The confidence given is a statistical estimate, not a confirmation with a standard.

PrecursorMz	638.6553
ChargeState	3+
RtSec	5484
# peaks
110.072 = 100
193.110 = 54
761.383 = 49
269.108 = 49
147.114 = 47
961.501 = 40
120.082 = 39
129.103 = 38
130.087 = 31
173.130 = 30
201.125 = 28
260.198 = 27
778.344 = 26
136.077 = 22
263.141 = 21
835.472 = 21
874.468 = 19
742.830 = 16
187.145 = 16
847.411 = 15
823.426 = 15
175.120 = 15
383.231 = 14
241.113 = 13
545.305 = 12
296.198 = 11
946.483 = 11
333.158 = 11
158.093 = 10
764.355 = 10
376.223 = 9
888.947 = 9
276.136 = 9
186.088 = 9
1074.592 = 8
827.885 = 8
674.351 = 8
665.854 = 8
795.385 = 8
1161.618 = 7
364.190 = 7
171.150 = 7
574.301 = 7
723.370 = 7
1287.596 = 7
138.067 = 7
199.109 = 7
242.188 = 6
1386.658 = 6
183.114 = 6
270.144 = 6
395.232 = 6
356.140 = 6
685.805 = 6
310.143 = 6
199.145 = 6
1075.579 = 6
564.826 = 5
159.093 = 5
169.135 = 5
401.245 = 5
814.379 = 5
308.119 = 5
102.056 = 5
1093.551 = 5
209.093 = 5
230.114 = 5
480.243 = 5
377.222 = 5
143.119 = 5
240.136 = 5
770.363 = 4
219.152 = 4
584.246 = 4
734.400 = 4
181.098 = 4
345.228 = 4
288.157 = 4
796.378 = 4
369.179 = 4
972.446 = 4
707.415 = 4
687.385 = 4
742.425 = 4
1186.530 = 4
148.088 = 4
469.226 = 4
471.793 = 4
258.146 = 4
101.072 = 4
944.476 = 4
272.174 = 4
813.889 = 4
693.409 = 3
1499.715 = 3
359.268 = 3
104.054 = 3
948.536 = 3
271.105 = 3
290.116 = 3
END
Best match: HMSLN[Deamidated]SDADRIENAVLK (confident)
Modified residues: deamidation on N5 | Molecular formula: C79H132N24O29S | Calculated monoisotopic mass: 1912.9313 Da | From protein: Isocitrate dehydrogenase [NAD] subunit 2, mitochondrial (IDH2, A0A1D8PGS5) | Residues: 323-339 | Protein's organism: Candida albicans | Measured neutral mass: 1912.944 Da
Fragment assignments: 147.114 -> y1, 260.198 -> y2, 359.268 -> y3, 471.793 -> y8++, 564.826 -> y10++, 665.854 -> y12++, 723.370 -> y13++, 823.426 -> y15++, 888.947 -> y16++, 269.108 -> b2, 356.140 -> b3, 469.226 -> b4, 584.246 -> b5, 685.805 -> b12++, 742.830 -> b13++, 778.344 -> b14++, 827.885 -> b15++, 129.103 -> y1-H2O, 130.087 -> y1-NH3, 242.188 -> y2-H2O, 241.113 -> a2, 102.056 -> imm E, 104.054 -> imm M, 110.072 -> imm H

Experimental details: The sample originates from Candida albicans. Digestion: trypsin. Measured on LTQ Orbitrap Elite (HCD).